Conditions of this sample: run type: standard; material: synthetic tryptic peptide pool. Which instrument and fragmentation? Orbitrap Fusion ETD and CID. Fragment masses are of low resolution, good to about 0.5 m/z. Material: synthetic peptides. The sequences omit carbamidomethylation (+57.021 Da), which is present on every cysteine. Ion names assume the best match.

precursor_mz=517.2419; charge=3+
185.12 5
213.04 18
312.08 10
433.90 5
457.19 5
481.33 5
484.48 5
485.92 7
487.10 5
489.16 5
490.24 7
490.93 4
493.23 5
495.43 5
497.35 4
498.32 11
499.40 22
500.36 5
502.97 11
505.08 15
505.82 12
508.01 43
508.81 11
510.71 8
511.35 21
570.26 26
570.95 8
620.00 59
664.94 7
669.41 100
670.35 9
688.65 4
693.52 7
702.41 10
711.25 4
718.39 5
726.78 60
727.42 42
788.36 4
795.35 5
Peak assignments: 490.24 -> y8++; 570.26 -> y9++ +C; 620.00 -> y10++ +V; 669.41 -> y11++ +V; 726.78 -> y12++ +D; 213.04 -> b2+ +PD; 312.08 -> b3+ +V; 702.41 -> b12++; 185.12 -> a2+; 511.35 -> precursor-H2O+++
Candidate peptides:
- PDVVCQRTCTGEK, 0.99
Chemical formula: C61H104N20O23S2 | Calculated mass: 1548.7025 Da | Error: +0.9 ppm | Intensity explained: 52% | Bond coverage: 6 of 12 | Specificity: one end was not made by the enzyme